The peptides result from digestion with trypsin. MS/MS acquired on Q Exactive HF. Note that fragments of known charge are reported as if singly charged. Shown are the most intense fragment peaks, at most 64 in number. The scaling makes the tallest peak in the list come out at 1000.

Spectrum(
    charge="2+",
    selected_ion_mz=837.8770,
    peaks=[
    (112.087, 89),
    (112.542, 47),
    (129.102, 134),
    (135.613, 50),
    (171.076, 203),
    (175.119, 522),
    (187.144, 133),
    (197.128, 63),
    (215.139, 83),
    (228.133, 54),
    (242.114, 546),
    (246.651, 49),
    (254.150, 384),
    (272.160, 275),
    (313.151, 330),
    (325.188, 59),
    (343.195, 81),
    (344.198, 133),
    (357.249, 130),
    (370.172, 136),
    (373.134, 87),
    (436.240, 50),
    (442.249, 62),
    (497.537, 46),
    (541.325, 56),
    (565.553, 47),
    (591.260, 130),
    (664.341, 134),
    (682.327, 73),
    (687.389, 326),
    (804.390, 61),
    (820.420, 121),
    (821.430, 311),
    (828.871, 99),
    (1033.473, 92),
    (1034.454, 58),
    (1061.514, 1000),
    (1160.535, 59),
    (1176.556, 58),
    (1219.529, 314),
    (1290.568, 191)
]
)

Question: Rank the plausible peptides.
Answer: [+42.0106]-AGAAGEDAGMDEVQRR - 0.99

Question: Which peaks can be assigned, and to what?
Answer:
* 112.087 = immonium R-NH3
* 171.076 = b2
* 175.119 = y1
* 228.133 = internal VQ
* 242.114 = b3
* 313.151 = b4
* 370.172 = b5
* 373.134 = internal AGED
* 442.249 = y3-NH3
* 541.325 = y4-NH3
* 687.389 = y5
* 828.871 = p-H2O++
* 1061.514 = y9

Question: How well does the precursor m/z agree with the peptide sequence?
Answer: The calculated m/z equals 837.8786; accordingly, the error equals -2.0 ppm.